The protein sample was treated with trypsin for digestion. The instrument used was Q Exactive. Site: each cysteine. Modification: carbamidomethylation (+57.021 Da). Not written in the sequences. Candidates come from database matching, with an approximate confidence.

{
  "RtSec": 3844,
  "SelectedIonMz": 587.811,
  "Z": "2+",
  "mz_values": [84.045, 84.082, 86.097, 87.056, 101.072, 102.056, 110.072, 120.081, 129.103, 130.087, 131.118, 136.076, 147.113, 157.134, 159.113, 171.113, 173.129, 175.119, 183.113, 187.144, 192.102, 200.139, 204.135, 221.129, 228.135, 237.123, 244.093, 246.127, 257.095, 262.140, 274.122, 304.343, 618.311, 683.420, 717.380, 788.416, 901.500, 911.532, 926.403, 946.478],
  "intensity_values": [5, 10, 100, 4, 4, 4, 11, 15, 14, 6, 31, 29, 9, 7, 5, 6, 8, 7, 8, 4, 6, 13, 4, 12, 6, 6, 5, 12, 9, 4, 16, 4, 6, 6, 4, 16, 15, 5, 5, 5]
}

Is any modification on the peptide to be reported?
No modifications to list.

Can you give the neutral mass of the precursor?
From (m/z − 1.00728) × 2 we get 1173.607 Da.

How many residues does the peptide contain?
It has 10 residues.

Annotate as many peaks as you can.
y1 +K at 147.113; y2 +D at 262.140; y5 +NLE at 618.311; y6 +V at 717.380; y7 +A at 788.416; y8 +I at 901.500; b2 +IC at 274.122; y1-H2O at 129.103; y1-NH3 at 130.087; a2 at 246.127; internal AV at 171.113; internal NL-CO at 200.139; internal NL at 228.135; immonium E-H2O at 84.045; immonium K-NH3 at 84.082; immonium L/I at 86.097; immonium N at 87.056; immonium E at 102.056

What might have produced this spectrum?
ICIAVNLEDK [secure, 99%]

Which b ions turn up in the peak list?
b2.